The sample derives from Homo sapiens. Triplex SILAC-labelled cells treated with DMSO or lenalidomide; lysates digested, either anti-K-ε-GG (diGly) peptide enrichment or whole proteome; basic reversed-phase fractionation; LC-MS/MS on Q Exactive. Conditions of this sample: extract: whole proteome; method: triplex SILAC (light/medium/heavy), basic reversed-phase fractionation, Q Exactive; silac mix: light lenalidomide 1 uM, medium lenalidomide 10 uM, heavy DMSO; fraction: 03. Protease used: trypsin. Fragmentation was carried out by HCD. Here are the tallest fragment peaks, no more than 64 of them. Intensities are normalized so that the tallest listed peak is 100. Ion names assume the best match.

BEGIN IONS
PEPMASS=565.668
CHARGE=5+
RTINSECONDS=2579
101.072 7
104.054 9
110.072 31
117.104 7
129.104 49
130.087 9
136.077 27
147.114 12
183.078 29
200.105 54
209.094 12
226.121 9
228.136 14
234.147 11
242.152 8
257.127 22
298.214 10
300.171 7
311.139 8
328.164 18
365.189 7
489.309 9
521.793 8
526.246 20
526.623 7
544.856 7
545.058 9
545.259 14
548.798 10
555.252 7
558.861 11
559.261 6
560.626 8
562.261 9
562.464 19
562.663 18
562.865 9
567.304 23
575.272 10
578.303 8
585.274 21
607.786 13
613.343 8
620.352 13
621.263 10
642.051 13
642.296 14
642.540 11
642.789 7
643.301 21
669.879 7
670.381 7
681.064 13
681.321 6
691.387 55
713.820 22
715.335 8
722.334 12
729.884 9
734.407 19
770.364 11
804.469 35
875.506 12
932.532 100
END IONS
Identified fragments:
147.114 y(1)
234.147 y(2)
365.189 y(3)
585.274 y(5)
722.334 y(6)
621.263 y(10) 2+
713.820 y(12) 2+
770.364 y(13) 2+
526.246 b(9) 2+
607.786 b(10) 2+
643.301 b(11) 2+
129.104 y(1)-H2O
130.087 y(1)-NH3
226.121 b(2)-NH3
562.261 prec-NH3 5+
242.152 int(ALG)
101.072 Q immonium
104.054 M immonium
110.072 H immonium
136.077 Y immonium
562.464 prec-NH3 5+ M+1
562.663 prec-NH3 5+ M+2
562.865 prec-NH3 5+ M+3
Candidate: NKQLGHEEDYALGKDC[Carbamidomethyl]IMHGYMSK
ID confidence: 0.90
PTMs: carbamidomethylation on C16; Elemental formula: C120H186N34O39S3; Calculated mass: 2823.2779 Da; Explained intensity: 36%; Backbone bonds with an ion: 10 of 23; Source protein: Beta-adrenergic receptor kinase 1 (GRK2, P25098); Residues: 544-567; Protein's organism: Homo sapiens; Observed mass: 2823.304 Da; Order not fixed by the main ion series: N1-D9, G13-K14, D15-M18, G20-Y21